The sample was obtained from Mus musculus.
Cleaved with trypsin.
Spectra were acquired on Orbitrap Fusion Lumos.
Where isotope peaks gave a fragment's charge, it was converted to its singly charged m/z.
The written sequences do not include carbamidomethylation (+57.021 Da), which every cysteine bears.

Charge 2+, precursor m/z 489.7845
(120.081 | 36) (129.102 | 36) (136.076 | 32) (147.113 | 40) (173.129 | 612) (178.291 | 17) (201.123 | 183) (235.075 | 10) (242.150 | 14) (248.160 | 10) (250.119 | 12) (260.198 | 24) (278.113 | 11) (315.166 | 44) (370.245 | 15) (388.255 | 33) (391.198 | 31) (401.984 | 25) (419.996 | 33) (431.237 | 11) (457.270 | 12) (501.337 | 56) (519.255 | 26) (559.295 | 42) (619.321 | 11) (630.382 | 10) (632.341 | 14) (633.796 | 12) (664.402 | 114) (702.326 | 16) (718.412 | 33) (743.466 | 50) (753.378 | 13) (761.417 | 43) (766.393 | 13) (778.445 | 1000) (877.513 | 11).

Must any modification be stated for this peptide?
No, none to report.

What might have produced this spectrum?
#1 TVNYIQLK	high, 99%

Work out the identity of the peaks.
  147.11 y_1
  260.20 y_2
  388.26 y_3
  501.34 y_4
  664.40 y_5
  778.45 y_6
  877.51 y_7
  201.12 b_2
  315.17 b_3
  129.10 y_1-H2O
  370.25 y_3-H2O
  761.42 y_6-NH3
  173.13 a_2
  242.15 internal IQ
  250.12 internal NY-CO
  278.11 internal NY
  391.20 internal NYI
  519.26 internal NYIQ
  136.08 imm(Y)

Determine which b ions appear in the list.
b2 and b3.